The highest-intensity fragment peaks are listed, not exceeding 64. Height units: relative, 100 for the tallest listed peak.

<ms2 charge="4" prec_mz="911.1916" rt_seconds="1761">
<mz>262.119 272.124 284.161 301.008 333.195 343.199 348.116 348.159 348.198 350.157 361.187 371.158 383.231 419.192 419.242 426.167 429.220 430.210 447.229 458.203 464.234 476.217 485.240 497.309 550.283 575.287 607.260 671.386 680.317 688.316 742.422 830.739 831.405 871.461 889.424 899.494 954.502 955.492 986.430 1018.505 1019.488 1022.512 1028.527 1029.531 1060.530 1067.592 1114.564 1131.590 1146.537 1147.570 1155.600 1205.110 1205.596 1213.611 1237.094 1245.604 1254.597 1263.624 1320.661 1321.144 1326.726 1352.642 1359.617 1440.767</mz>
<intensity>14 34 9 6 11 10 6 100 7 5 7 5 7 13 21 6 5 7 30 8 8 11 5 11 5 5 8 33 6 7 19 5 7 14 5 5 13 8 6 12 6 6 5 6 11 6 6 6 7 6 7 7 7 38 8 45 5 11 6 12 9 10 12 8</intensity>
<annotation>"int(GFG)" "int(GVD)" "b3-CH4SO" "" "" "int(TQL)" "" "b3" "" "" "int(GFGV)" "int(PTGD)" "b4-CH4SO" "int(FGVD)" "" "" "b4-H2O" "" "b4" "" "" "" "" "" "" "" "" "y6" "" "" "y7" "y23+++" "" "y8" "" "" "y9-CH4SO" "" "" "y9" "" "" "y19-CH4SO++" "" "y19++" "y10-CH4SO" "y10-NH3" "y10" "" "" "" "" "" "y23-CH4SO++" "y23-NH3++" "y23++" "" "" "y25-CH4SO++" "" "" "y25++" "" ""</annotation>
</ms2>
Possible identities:
* SM[Oxidation]LVMGFGVDVPTGDTNERDSTGKIM[Oxidation]EAPTQLGR, 0.90
Calculated mass: 3640.7171 Da | Precursor mass error: +5.5 ppm | Bond coverage: 10 of 33 | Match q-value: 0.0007 | From protein: Transporter (NITMOv2_1616, A0A0K2GAS0) | Species: Nitrospira moscoviensis | Neutral mass: 3640.737 Da

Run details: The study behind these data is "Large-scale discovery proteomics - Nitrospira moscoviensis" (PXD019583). Sample species: Nitrospira moscoviensis. Digestion was done with trypsin. Run on Q Exactive.